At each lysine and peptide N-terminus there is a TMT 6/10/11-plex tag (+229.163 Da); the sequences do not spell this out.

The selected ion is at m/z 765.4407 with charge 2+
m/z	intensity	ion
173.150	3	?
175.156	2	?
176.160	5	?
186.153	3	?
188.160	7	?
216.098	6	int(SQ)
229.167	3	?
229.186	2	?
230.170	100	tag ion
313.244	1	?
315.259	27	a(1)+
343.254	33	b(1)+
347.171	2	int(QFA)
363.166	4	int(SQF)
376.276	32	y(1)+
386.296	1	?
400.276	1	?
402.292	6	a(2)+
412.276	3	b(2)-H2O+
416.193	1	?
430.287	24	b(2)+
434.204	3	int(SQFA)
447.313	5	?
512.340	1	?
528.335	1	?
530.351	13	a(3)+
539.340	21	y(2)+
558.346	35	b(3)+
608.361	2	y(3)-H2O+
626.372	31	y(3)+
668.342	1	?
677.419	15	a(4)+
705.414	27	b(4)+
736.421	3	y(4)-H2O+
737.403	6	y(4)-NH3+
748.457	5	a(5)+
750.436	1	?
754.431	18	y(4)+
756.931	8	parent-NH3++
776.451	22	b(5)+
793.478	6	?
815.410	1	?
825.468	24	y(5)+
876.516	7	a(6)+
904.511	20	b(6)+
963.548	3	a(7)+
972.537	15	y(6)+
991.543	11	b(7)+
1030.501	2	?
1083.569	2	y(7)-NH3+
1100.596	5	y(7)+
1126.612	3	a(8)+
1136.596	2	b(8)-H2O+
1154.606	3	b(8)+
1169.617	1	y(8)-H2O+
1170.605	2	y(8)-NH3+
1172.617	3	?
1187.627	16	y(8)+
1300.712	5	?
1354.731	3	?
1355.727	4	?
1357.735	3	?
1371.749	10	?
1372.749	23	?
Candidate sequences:
1. LSQFAQSYK | 99%
Bond coverage: 8 of 8 | Source protein: Adenylosuccinate lyase (Adsl, Q95SP9) | Organism: Drosophila melanogaster | Measured neutral mass: 1528.867 Da | Order not shown by the fragments: none

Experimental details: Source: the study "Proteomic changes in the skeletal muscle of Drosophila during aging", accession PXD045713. The origin of the sample is Drosophila melanogaster. Sample conditions: run type: fraction series; strain: w1118; material: thorax (skeletal muscle), male; mixed conditions: age 1 week and 8 weeks; fraction: 10. Proteolysis: trypsin. The fragmentation method was HCD, and the measurements were made on Orbitrap Fusion.